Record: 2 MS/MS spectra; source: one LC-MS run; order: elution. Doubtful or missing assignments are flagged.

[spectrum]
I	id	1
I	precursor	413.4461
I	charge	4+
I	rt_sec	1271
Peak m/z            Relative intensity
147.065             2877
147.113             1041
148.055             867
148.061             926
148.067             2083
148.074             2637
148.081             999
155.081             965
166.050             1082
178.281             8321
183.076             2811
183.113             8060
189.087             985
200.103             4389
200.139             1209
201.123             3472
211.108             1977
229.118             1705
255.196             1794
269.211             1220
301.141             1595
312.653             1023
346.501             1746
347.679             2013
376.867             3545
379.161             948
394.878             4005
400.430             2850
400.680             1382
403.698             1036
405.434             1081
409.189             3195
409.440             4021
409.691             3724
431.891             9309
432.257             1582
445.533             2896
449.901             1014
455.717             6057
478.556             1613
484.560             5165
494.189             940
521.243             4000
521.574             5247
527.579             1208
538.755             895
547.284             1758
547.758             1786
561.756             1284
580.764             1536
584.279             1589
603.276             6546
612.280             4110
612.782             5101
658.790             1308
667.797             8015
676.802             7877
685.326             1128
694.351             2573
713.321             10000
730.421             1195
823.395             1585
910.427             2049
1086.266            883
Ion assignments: no ion series assigned
Candidate peptides: unidentified

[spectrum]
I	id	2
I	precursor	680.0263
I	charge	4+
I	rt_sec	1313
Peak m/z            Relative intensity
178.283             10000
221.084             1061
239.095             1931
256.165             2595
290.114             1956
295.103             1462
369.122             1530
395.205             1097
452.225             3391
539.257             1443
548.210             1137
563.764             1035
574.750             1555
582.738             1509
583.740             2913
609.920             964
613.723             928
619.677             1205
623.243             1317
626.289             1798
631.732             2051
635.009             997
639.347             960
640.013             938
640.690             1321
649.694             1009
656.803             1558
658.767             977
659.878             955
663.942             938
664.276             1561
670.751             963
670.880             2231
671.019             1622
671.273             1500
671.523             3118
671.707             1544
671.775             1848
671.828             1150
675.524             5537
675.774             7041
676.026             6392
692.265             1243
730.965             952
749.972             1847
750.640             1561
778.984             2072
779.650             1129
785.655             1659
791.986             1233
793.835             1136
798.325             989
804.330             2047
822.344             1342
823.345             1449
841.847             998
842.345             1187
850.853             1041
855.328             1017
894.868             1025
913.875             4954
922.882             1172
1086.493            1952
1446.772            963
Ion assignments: no ion series assigned
Candidate peptides: none found

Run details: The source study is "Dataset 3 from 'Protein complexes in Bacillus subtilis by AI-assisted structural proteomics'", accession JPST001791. Sample origin: Bacillus subtilis subsp. subtilis str. 168. In-cell crosslinking mass spectrometry with the cleavable crosslinker DSSO was used to map protein-protein interactions in Bacillus subtilis. For this dataset the soluble proteome of crosslinked cells was separated by protein size exclusion chromatography into pools, each digested, with crosslinked peptides enriched and fractionated by cation exchange and peptide size exclusion chromatography before LC-MS; results were used to validate AlphaFold-Multimer models. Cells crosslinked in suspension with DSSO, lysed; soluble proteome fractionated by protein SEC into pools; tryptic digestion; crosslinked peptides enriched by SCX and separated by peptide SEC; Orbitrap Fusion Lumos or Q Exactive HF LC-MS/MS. Experimental condition: strain: 168; material: cells, soluble proteome; treatment: in-cell crosslinking with DSSO; extract: crosslinked peptides enriched by cation exchange and size exclusion chromatography. Digestion of the proteins employed trypsin. What were the spectra measured on? Orbitrap Fusion Lumos.